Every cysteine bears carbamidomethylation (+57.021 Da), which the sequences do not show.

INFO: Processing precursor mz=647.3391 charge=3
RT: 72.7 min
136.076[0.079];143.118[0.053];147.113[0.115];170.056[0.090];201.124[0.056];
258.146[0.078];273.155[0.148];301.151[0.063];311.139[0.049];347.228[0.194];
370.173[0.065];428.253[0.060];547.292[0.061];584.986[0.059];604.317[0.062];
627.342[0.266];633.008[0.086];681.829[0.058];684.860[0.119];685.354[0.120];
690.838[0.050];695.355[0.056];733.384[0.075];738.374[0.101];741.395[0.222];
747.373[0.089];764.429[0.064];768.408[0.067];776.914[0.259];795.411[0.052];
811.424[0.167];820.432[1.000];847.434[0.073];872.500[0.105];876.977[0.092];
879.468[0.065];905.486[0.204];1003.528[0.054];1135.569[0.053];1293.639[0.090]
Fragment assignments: y14++ 820.432, y10++ 627.342, y13++ 776.914, y12++ 741.395, y16++ 905.486, y3+ 347.228, y14-H2O++ 811.424, a3+ 273.155, y11++ 684.860, y1+ 147.113, y15++ 876.977, b2-H2O+ 170.056, GLS internal 258.146, y7+ 847.434, y13-NH3++ 768.408, b4-H2O+ 370.173, b3+ 301.151, b10++ 547.292, y15+++ 584.986, LS internal 201.124, y8+ 1003.528
ID: [Carbamyl]-SGLSALDHIRHFTDSLK
Certainty: very strong
PTMs: carbamylation on the N-terminus
Chemical formula: C84H134N26O27
Monoisotopic mass: 1938.9912 Da
Bonds covered: 11 of 16
Protein match: Histone-lysine N-methyltransferase MECOM (MECOM, Q03112)
Precursor neutral mass: 1938.995 Da
Residues whose order the peaks leave open: H8-I9, H11-D14, S15-L16

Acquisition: The sample derives from Homo sapiens. Recorded for this sample: strain: U2OS; treatment: untreated; time: 0 h; extract: His10-SUMO-2 conjugate purification (denaturing). Cleaved with trypsin. Method used for fragmentation: HCD.